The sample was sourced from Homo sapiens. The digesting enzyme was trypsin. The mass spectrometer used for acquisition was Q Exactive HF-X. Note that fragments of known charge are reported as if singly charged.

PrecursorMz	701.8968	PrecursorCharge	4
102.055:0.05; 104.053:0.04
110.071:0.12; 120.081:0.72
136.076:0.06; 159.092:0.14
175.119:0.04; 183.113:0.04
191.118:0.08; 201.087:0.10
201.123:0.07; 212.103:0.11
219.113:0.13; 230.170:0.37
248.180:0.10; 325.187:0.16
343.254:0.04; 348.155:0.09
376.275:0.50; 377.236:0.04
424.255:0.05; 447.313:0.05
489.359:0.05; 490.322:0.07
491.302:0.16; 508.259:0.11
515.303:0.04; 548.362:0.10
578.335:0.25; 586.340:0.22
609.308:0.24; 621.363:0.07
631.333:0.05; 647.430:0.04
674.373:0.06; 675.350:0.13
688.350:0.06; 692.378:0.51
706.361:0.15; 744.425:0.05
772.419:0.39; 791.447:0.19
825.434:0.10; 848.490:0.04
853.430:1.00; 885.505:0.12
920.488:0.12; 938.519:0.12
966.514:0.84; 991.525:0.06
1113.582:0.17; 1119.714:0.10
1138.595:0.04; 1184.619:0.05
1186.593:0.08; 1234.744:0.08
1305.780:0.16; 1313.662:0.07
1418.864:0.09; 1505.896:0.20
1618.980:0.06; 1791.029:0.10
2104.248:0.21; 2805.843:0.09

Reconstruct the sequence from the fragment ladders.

The neutral mass of the precursor (m/z 701.8968, 4+) is 2803.558 Da.

Beginning at water plus a proton (19.018), read the y ions from the C-terminus:
y1 376.275: +357.257 = K(+229.16)
y2 447.313: +71.038 = A
y3 548.362: +101.049 = T
y4 647.430: +99.068 = V
y6 1119.714: +472.284 = a gap that fits D + K(+229.16) (order open)
y7 1234.744: +115.030 = D
y8 1305.780: +71.036 = A
y9 1418.864: +113.084 = L/I
y10 1505.896: +87.032 = S
y11 1618.980: +113.084 = L/I
y13 1791.029: +172.049 = a gap that fits D + G (order open)
Interval from the last y ion to the full peptide (MH+): 1013.54 = a gap of unknown composition

The b series goes from the N-terminus, and its starting value is a proton (1.007):
b1 343.254: +342.247 = L/I with the terminal +229.16
b3 515.303: +172.049 = a gap that fits D + G (order open)
b4 586.340: +71.037 = A
b5 772.419: +186.079 = W
b6 885.505: +113.086 = L/I
b 1186.593: +301.088 = a gap that fits D + W (order open)

Joining the ladders at b 885.505 and y 1791.029: 129.04 = E

Partial sequence: [+229.1629]-L[gap 172.049]AWLE[gap 172.049]LSLAD[gap 472.284]VTAK[+229.1629]. Read L as L or I.

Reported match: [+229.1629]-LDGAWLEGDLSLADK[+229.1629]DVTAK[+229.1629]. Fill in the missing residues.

172.049 = DG (calculated 172.048)
172.049 = GD (calculated 172.048)
472.284 = K[+229.1629]D (calculated 472.285)
Total: 2803.558 Da calculated, 2803.558 Da from the precursor.

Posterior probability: 99%
Labelled peaks: 376.275 y1, 772.419 b5, 230.170 tag ion, 586.340 b4, 1505.896 y10, 1305.780 y8, 159.092 imm W, 885.505 b6, 1791.029 y13, 548.362 y3, 1119.714 y6, 1418.864 y9, 1186.593 b9, 1234.744 y7, 1618.980 y11, 447.313 y2, 744.425 a5, 102.055 imm E, 647.430 y4, 515.303 b3, 343.254 b1